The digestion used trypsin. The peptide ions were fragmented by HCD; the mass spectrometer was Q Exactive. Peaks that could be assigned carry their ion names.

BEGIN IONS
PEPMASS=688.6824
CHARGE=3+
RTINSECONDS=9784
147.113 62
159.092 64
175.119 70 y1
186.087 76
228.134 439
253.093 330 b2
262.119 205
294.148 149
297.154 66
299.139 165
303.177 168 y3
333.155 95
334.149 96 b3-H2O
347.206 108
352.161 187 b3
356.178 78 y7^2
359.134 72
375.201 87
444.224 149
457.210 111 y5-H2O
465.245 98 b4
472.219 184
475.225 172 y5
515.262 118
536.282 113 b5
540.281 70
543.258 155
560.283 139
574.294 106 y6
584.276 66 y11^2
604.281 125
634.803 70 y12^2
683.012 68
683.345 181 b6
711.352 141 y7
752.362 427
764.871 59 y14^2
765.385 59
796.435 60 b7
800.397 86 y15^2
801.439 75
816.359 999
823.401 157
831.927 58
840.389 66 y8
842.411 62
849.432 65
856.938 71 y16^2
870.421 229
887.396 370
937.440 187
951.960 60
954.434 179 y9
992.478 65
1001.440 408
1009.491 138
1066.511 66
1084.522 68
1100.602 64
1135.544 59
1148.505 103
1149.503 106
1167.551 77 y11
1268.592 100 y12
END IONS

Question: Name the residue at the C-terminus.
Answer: Arginine [R].

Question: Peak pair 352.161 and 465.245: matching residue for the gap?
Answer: The interval measures 113.084 and matches leucine or isoleucine (L/I), residue mass 113.084.

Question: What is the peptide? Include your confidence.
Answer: HDVIAFLTNVNEHVGDAGR - confident
Likely co-fragmented peptide: GGLFNAPDFYM[Oxidation]K, 2+, precursor 688.32. Ions: 147.113 [y1]; 228.134 [b3]; 294.148 [y2]; 375.201 [b4]; 560.283 [b6]; 604.281 [y4]; 816.359 [y6]; 887.396 [y7]; 1001.440 [y8]; 1148.505 [y9]